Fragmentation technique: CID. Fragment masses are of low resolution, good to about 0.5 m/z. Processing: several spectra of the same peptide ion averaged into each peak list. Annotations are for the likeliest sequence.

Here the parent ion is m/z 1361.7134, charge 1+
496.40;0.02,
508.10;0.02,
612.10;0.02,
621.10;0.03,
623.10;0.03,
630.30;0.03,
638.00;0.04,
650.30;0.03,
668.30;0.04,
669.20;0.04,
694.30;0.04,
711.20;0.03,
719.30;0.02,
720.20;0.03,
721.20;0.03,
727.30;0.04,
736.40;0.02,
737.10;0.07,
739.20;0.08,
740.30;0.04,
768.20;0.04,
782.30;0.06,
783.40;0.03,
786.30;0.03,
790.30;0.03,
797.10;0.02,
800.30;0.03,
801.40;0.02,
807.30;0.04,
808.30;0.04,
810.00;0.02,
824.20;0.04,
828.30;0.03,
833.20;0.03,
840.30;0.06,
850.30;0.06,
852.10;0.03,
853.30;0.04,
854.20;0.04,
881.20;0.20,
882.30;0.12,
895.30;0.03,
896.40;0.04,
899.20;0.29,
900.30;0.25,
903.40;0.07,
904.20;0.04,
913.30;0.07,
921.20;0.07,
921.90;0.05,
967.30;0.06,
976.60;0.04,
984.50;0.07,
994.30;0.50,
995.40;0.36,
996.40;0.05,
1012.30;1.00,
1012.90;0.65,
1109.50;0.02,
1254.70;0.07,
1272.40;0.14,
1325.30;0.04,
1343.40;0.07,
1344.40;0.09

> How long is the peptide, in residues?
Its length is 13 residues.

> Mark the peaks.
| m/z | ion |
|---|---|
| 899.20 | b9 |
| 1012.30 | b10 |
| 1272.40 | b12 |
| 881.20 | b9-18 |
| 994.30 | b10-18 |
| 1344.40 | p-17 |
| 882.30 | b9-18 13C |
| 995.40 | b10-18 13C |

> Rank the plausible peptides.
GDLGLVIAC[Carbamidomethyl]LPYA [0.99]

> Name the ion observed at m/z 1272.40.
The signal at m/z 1272.40 is annotated b12: the first 12 residues (GDLGLVIACLPY), charge 1+.

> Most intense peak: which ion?
The signal at m/z 1012.30 is annotated b10: the first 10 residues (GDLGLVIACL), charge 1+.

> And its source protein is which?
Large ribosomal subunit protein bL35 (rpmI, P0A7Q1), residues 53 to 65.